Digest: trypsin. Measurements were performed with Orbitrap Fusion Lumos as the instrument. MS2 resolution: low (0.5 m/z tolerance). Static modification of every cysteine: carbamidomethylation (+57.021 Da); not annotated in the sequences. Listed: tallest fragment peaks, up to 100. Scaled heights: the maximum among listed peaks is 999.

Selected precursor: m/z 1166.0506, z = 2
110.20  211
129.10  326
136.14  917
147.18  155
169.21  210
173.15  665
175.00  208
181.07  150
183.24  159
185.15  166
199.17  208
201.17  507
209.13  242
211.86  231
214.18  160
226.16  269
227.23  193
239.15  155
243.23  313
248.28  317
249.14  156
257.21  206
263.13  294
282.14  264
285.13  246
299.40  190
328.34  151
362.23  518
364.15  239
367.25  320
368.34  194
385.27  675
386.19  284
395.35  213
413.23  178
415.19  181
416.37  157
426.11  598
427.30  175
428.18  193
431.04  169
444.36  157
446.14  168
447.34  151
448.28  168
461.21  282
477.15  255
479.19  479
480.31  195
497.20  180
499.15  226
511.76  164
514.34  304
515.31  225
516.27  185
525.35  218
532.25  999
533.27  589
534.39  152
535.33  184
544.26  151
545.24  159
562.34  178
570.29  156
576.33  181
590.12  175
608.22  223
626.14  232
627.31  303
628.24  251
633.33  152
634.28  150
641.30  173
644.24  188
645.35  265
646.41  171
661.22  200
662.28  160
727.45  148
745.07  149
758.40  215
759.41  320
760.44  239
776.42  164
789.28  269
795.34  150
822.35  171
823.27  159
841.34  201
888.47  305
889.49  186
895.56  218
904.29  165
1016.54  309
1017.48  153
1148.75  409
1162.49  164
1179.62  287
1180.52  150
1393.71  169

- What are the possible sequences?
  SLYDM(ox)VDVNVYQENIFHTK
Reliability: very strong

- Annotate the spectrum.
  Imm-H: 110.20
y1-H2O: 129.10
Imm-Y: 136.14
y1: 147.18
a2: 173.15
b2: 201.17
y2: 248.28
b3: 364.15
y3-H2O: 367.25
y3: 385.27
b4-H2O: 461.21
b4: 479.19
b4 isotope: 480.31
y4-H2O: 514.34
y4: 532.25
b5-H2O: 608.22
b5: 626.14
y5: 645.35
y6: 759.41
b7-H2O: 822.35
y7: 888.47
y7 isotope: 889.49
y8: 1016.54
y8 isotope: 1017.48
y9: 1179.62
y9 isotope: 1180.52

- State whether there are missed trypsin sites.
  Missed sites: 0.